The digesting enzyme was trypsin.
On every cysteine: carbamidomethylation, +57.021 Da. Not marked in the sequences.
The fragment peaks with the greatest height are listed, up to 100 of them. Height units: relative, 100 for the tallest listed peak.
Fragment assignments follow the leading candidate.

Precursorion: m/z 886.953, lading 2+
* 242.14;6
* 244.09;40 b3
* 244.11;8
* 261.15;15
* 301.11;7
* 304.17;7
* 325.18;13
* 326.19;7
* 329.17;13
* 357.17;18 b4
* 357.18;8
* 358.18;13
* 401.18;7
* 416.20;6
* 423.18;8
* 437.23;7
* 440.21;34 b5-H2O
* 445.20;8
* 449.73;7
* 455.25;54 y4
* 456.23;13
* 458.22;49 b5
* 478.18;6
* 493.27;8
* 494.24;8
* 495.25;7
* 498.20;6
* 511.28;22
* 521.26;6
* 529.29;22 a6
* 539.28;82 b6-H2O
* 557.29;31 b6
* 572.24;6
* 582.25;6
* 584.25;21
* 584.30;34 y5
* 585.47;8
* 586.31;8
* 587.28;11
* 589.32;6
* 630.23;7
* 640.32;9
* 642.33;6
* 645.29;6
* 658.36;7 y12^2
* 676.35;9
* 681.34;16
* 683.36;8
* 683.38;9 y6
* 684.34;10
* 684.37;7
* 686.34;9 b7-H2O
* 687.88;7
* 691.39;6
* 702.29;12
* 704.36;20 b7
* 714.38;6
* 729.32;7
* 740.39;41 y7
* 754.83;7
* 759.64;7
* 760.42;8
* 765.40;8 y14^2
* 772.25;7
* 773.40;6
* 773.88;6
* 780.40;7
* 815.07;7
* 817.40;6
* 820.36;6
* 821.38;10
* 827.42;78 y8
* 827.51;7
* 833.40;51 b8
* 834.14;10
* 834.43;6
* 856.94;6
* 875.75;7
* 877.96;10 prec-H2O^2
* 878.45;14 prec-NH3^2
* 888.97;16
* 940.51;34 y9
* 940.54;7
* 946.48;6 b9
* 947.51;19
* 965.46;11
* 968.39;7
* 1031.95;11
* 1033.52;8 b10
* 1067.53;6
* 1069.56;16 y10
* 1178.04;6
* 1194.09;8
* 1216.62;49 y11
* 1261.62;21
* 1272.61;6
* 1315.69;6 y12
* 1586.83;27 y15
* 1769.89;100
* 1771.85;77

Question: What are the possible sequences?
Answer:
* DAGLTVFELSGVEPNPK: 0.99

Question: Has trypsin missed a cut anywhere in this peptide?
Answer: No site was missed.

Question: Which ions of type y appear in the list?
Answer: y4, y5, y6, y7, y8, y9, y10, y11, y12, y14 and y15.

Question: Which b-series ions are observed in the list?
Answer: b3, b4, b5, b6, b7, b8, b9 and b10.

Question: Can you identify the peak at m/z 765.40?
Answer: At m/z 765.40: y14^2, corresponding to the last 14 residues (LTVFELSGVEPNPK), charge 2+.